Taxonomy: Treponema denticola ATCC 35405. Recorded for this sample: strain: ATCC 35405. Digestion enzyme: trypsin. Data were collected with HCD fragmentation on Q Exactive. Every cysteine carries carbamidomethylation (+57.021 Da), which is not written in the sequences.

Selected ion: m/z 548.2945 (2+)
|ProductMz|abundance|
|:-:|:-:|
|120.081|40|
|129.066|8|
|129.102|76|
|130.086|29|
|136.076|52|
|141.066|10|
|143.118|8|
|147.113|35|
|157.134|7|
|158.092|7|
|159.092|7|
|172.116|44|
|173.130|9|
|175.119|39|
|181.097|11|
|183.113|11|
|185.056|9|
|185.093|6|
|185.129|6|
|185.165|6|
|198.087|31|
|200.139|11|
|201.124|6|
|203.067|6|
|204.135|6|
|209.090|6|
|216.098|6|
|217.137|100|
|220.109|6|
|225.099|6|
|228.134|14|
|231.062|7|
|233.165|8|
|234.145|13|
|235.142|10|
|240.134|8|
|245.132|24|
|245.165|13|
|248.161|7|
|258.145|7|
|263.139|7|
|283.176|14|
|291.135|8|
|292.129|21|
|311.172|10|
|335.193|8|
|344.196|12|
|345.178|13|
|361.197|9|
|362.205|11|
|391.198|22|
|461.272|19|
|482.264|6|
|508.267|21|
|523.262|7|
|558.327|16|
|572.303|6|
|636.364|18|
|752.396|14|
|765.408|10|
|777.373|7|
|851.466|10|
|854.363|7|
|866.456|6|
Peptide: MIVYQVQSK
Posterior probability: 90%
Error: -4.5 ppm | Matched intensity: 44% | Protein match: Uncharacterized protein (TDE_1411, Q73MU6) | Protein positions: 44-52 | Organism: Treponema denticola | Precursor neutral mass: 1094.574 Da
Ion assignments: [(147.113, "y1+"), (234.145, "y2+"), (362.205, "y3+"), (461.272, "y4+"), (752.396, "y6+"), (851.466, "y7+"), (245.132, "b2+"), (129.102, "y1-H2O+"), (130.086, "y1-NH3+"), (344.196, "y3-H2O+"), (345.178, "y3-NH3+"), (572.303, "y5-NH3+"), (217.137, "a2+"), (391.198, "internal VYQ"), (136.076, "immonium Y")]